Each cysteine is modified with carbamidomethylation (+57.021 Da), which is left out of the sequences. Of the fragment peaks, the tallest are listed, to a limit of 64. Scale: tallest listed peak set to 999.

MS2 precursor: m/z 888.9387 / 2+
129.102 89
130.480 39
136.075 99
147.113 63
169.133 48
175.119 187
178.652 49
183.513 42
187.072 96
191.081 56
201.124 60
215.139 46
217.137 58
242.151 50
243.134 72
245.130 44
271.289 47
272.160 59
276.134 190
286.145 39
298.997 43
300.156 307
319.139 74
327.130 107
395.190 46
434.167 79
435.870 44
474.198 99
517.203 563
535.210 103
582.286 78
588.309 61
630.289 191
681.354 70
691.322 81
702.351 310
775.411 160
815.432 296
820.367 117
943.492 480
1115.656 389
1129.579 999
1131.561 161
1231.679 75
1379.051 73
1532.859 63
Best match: (+43.01)-FQDTLWQLNGNLER
Conf.: 90%
Molecular formula: C78H117N23O25
Theoretical neutral mass: 1775.8591 Da
Precursor error: +2.1 ppm
Share of listed intensity explained: 55%
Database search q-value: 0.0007
Protein: Bifunctional lysine-specific demethylase and histidyl-hydroxylase (NEMVEDRAFT_v1g230798, A7SRW5)
Assigned peaks: 175.119: y1, 191.081: b1, 215.139: internal-TL, 242.151: internal-QL, 243.134: internal-LE, 286.145: y2-H2O, 319.139: b2, 434.167: b3, 517.203: b4-H2O, 535.210: b4, 588.309: y5, 630.289: b5-H2O, 702.351: y6, 815.432: y7, 943.492: y8, 1129.579: y9

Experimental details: Source organism: Nematostella vectensis. Proteolysis was carried out with trypsin. Instrument for these spectra: Q Exactive. Fragment peaks have been charge-reduced to 1+ wherever their charge could be determined.